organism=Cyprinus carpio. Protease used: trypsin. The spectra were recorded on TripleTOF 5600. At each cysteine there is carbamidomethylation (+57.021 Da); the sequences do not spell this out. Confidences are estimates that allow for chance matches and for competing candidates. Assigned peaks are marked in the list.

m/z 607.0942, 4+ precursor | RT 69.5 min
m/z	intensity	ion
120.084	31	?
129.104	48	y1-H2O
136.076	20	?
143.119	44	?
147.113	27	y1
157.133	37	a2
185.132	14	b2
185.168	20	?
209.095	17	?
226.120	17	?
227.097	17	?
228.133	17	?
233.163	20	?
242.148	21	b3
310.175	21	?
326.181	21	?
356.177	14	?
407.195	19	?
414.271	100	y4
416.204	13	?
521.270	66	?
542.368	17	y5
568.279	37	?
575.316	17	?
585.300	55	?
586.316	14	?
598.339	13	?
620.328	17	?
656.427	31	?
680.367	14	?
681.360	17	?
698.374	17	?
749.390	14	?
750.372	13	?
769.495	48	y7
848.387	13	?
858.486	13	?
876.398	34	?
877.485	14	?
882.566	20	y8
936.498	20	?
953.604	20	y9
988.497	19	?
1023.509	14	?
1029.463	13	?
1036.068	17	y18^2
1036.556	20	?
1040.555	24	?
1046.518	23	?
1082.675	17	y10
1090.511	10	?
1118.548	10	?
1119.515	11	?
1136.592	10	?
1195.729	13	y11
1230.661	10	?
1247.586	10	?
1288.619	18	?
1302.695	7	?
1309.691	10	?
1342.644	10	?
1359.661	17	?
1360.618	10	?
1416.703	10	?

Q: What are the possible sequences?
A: AIGISNFNREQIEAILNKPGLK (prob. 99%)

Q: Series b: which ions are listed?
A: b2 and b3.